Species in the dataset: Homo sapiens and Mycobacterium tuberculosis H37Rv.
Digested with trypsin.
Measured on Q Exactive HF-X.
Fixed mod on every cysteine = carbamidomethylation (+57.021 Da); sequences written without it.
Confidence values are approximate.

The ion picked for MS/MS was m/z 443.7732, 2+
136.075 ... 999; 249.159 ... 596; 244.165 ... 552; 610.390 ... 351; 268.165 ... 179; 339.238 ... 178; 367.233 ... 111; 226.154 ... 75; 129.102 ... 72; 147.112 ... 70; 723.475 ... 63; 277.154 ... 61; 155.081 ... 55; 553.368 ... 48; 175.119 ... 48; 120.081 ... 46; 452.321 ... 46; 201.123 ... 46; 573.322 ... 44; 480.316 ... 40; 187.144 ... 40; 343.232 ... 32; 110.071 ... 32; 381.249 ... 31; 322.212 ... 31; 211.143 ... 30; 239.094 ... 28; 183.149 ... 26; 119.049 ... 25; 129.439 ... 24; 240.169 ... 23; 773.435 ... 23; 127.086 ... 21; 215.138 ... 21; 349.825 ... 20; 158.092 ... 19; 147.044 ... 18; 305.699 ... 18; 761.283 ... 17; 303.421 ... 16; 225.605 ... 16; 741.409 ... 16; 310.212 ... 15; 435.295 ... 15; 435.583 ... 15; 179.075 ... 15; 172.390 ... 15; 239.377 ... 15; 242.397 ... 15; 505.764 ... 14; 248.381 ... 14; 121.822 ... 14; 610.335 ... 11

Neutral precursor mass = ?
That works out to 885.532 Da: (m/z − 1.00728) × 2.

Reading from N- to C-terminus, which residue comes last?
K = lysine.

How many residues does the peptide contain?
The peptide has 8 residues.

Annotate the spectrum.
136.075 imm Y | 249.159 a2 | 244.165 y2 | 610.390 y6 | 268.165 int LGP | 367.233 int GPLV | 226.154 y2-18 | 129.102 y1-18 | 147.112 y1 | 723.475 y7 | 277.154 b2 | 155.081 int GP | 553.368 y5 | 343.232 y3 | 381.249 int LGPL | 211.143 int PL | 183.149 int PL-28 | 127.086 int GP-28 | 305.699 y6^2 | 310.212 int PLV

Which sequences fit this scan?
YLGPLVPK [secure, 99%]

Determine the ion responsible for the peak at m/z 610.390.
The peak at m/z 610.390 comes from y6, that is, the last 6 residues (GPLVPK), charge 1+.